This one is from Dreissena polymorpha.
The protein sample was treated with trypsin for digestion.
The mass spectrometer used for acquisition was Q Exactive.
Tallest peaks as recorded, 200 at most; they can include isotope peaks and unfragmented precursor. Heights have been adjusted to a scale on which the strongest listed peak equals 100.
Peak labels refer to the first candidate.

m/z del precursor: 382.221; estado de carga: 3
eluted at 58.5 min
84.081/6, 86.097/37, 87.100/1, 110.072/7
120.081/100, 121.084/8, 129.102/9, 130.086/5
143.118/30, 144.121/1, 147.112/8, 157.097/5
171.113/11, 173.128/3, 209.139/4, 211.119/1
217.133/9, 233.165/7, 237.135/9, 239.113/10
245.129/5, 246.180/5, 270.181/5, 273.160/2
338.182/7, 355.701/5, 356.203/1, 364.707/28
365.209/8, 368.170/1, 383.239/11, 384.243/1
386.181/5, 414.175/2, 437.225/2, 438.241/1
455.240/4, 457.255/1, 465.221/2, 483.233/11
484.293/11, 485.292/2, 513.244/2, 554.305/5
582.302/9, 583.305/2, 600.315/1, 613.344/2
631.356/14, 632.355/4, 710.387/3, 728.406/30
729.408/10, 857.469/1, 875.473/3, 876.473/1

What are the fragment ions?
- 84.081: imm(K-17)
- 86.097: imm(L/I)
- 87.100: imm(L/I) M+1
- 110.072: imm(H)
- 120.081: imm(F)
- 121.084: imm(F) M+1
- 129.102: a2
- 130.086: y1-17
- 143.118: int. GI-28
- 144.121: int. GI-28 M+1
- 147.112: y1
- 157.097: b2
- 171.113: int. GI
- 209.139: int. HV-28
- 211.119: int. TH-28
- 217.133: int. FP-28
- 237.135: int. HV
- 239.113: int. TH
- 245.129: int. FP
- 246.180: y2
- 270.181: b3
- 338.182: int. THV
- 355.701: y6-18^2
- 356.203: y6-18^2 M+1
- 364.707: y6^2
- 365.209: y6^2 M+1
- 368.170: int. FTH-18
- 386.181: int. FTH
- 438.241: y7^2
- 483.233: int. PFTH
- 582.302: int. PFTHV
- 583.305: int. PFTHV M+1
- 613.344: y5-18
- 631.356: y5
- 632.355: y5 M+1
- 728.406: y6
- 729.408: y6 M+1
- 857.469: y7-18
- 875.473: y7
- 876.473: y7 M+1

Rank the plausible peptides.
1. VGIFPFTHVK [high, 99%]

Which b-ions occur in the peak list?
b2 and b3.

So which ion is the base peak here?
That peak, m/z 120.081, is imm(F): the immonium ion of phenylalanine.

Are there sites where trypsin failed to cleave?
No missed sites.